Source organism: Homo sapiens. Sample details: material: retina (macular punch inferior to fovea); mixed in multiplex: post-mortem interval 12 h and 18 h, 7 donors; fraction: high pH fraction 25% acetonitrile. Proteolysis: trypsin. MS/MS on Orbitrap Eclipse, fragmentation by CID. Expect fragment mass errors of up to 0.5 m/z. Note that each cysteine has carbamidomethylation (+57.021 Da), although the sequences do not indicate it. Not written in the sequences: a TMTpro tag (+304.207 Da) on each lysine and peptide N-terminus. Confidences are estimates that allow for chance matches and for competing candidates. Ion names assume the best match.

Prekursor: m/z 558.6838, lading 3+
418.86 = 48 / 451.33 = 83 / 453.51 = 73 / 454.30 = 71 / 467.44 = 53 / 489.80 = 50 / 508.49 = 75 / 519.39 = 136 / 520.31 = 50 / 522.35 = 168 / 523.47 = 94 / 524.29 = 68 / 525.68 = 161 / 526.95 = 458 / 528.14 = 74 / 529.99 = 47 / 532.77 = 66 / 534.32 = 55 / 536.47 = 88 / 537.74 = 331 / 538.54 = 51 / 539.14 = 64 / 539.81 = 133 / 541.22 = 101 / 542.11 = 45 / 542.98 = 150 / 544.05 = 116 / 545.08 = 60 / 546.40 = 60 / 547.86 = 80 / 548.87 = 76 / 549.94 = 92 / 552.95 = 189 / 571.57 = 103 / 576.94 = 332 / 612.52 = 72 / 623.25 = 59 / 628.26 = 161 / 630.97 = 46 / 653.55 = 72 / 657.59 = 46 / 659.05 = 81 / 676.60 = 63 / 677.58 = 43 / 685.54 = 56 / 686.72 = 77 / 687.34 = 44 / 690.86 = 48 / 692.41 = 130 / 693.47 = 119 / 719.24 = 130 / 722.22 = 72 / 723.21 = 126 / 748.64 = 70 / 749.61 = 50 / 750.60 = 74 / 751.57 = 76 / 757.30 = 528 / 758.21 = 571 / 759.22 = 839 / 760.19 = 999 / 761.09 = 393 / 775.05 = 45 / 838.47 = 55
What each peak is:
y1 451.33
y2 522.35
y4 751.57
y5 838.47
b4^2 519.39
b5^2 576.94
parent-18^3 552.95
Peptide: KVSNDAK - 90%
PTMs: only the fixed ones
Precursor mass error: +0.1 ppm
Explained intensity: 11%
Measured neutral mass: 1673.030 Da
Order taken from the database: K1-V2